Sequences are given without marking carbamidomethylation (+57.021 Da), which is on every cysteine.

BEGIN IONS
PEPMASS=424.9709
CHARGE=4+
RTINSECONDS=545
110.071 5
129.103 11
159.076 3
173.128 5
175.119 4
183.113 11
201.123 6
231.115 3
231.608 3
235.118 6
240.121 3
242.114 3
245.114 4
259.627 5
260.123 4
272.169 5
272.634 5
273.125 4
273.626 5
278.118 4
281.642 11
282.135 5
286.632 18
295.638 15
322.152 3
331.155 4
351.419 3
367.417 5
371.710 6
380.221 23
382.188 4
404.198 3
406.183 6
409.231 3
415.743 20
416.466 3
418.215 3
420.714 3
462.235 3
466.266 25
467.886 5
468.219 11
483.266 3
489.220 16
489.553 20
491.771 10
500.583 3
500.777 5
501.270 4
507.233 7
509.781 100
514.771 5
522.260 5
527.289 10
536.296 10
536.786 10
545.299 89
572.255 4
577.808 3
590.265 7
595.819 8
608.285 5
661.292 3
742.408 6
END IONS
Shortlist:
* PHGNTTASTAPPRHPR (confidence 99%)
Modifications: none; Chemical formula: C71H113N27O22; Calculated monoisotopic mass: 1695.8553 Da; Error: -0.5 ppm; Intensity explained: 67%; Backbone bonds with an ion: 11 of 15; Precursor neutral mass: 1695.854 Da; Order not fixed by the main ion series: P1-H2, G3-N4, P11-R13
Identified fragments:
110.071 H immonium
159.076 int(AS)
175.119 y1
235.118 b2
242.114 int(TAS-H2O)
245.114 b5-H2O^2+
260.123 int(TAS)
272.169 y2
295.638 b6-H2O^2+
331.155 b7-H2O^2+
371.710 y6-NH3^2+
380.221 y6^2+
406.183 b4
409.231 y3
415.743 y7^2+
420.714 parent-NH3^4+
466.266 y8^2+
489.220 b5-H2O
500.777 y9-H2O^2+
501.270 y9-NH3^2+
507.233 b5
509.781 y9^2+
536.296 y10-H2O^2+
536.786 y10-NH3^2+
545.299 y10^2+
590.265 b6-H2O
595.819 y11^2+
608.285 b6
661.292 b7-H2O
742.408 y6-NH3

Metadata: Sample conditions: run type: standard. The fragmentation method was HCD. Source: synthetic peptides.